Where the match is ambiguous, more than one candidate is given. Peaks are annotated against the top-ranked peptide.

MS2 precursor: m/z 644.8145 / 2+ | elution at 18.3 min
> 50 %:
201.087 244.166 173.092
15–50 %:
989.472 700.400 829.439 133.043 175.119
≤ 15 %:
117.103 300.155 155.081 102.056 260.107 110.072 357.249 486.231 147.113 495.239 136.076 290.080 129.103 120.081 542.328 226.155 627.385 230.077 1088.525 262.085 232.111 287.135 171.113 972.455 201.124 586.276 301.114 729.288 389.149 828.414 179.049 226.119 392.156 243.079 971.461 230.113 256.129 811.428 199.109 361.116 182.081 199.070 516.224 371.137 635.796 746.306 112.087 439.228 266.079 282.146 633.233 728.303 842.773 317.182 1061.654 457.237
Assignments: 147.11: y1 | 244.17: y2 | 357.25: y3 | 542.33: y5 | 700.40: y7 | 829.44: y8 | 989.47: y9 | 495.24: y9^2 | 201.09: b2 | 300.16: b3 | 129.10: y1-H2O | 226.16: y2-H2O | 811.43: y8-H2O | 971.46: y9-H2O | 486.23: y9-H2O^2 | 282.15: b3-H2O | 729.29: b7-H2O | 173.09: a2 | 232.11: int. VC[+57.0215]-CO | 260.11: int. VC[+57.0215] | 262.09: int. C[+57.0215]E-CO | 287.14: int. TGQ | 290.08: int. C[+57.0215]E | 371.14: int. EVC[+57.0215]-H2O | 389.15: int. EVC[+57.0215] | 102.06: immonium E | 133.04: immonium C(cam)
Proposed peptides: {"AEVC[+57.0215]EGTGQLPK": "confident, 99%"}
PTMs: carbamidomethylation on C4
Chemical formula: C53H89N15O20S
Precursor mass error: +1.2 ppm
Bonds covered: 8 of 11
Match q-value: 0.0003
Neutral mass: 1287.614 Da

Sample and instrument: The peptides come from proteins digested with trypsin. Spectra from Q Exactive HF, fragmentation method HCD.